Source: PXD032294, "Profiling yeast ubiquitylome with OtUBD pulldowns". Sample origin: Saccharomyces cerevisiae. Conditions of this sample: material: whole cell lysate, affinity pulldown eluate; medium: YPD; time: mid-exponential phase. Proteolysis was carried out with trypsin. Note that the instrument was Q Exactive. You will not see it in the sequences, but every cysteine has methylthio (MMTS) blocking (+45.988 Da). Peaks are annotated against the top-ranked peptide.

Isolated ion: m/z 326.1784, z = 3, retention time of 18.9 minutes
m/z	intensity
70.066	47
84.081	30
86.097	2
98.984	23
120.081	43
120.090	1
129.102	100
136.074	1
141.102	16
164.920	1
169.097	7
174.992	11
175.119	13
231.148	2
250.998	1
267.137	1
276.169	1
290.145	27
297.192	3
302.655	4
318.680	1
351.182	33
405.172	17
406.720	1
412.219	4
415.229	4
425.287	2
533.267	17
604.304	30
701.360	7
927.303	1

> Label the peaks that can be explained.
imm P at 70.066; imm K-NH3 at 84.081; imm F at 120.081; int PA-CO at 141.102; int PA at 169.097; y1 at 175.119; y4 2+ at 267.137; b2 at 276.169; y2 at 290.145; int KPA at 297.192; y5 2+ at 302.655; y6 2+ at 351.182; y3 at 405.172; y7-NH3 2+ at 406.720; int PAKD at 412.219; y7 2+ at 415.229; int KPAK at 425.287; y4 at 533.267; y5 at 604.304; y6 at 701.360

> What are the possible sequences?
FKPAKDDR [very strong, 99%]

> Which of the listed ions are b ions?
b2.